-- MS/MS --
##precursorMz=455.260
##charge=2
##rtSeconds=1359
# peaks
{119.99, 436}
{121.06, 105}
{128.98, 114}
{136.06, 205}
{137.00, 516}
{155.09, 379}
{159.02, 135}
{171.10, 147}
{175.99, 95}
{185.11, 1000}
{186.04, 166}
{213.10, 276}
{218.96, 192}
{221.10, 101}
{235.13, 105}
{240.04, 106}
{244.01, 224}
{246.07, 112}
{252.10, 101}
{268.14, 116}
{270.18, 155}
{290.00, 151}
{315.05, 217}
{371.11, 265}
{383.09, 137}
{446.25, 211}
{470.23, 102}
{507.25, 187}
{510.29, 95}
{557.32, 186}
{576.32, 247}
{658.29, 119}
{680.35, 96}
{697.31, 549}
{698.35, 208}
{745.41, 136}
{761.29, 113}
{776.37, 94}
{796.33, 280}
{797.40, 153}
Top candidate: IVNEALDK[Label:13C(6)15N(2)], probability 0.99
Modifications: a heavy SILAC label on K8
Formula: C33[13C]6H68N8[15N]2O14
Theoretical neutral mass: 908.5058 Da
Bonds covered: 5 of 7
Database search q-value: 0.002
Precursor neutral mass: 908.505 Da
Order not shown by the fragments: N3-A5
Ions assigned: 137.00 is y1-H2O, 155.09 is y1, 185.11 is a2, 213.10 is b2, 252.10 is y2-H2O, 270.18 is y2, 383.09 is y3, 446.25 is precursor-H2O++, 510.29 is b5-NH3, 697.31 is y6, 698.35 is y6 M+1, 796.33 is y7, 797.40 is y7 M+1

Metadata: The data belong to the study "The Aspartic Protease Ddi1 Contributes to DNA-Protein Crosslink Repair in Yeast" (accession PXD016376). This sample is of Saccharomyces cerevisiae origin. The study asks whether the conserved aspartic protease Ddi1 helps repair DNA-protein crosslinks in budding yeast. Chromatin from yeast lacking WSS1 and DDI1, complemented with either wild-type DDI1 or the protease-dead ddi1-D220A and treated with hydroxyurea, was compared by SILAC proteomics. The sample: material: chromatin fraction. Peptides were generated by digestion with trypsin. MS2 spectra: HCD, acquired on Orbitrap Fusion. MS2 resolution: low (0.5 m/z tolerance).